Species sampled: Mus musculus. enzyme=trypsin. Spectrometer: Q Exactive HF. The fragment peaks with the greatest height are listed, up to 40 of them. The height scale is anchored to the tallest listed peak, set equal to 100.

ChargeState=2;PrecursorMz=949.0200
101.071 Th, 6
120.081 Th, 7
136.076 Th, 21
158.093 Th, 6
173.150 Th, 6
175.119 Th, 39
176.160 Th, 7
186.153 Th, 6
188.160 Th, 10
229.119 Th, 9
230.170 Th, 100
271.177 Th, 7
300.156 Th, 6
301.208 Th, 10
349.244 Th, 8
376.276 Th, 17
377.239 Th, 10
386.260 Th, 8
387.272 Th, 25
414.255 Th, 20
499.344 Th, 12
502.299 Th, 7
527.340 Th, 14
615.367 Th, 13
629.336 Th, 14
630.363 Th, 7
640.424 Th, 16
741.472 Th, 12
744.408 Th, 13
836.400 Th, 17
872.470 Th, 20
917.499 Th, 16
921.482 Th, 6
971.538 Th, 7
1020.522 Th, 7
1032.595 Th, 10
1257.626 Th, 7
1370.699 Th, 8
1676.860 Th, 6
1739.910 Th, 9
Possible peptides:
1. [TMT6plex]-PSILTYQYAEDVIR [0.99]
Calculated monoisotopic mass: 1896.0196 Da | Precursor mass error: +3.1 ppm | Matched intensity: 57% | Backbone bonds with an ion: 8 of 13 | Source protein: Haloacid dehalogenase-like hydrolase domain-containing 5 (Hdhd5, Q91WM2) | Residues: 279-292 | Taxon: Mus musculus | Measured neutral mass: 1896.025 Da
Peaks accounted for: 230.170 (whole tag); 175.119 (y(1)); 387.272 (y(3)); 136.076 (Imm-Y); 414.255 (b(2)); 640.424 (b(4)); 527.340 (b(3)); 741.472 (b(5)); 499.344 (a(3)); 1032.595 (b(7)); 386.260 (a(2)); 1370.699 (y(11)); 271.177 (y(2)-NH3); 502.299 (y(4)); 158.093 (y(1)-NH3); 101.071 (Imm-Q)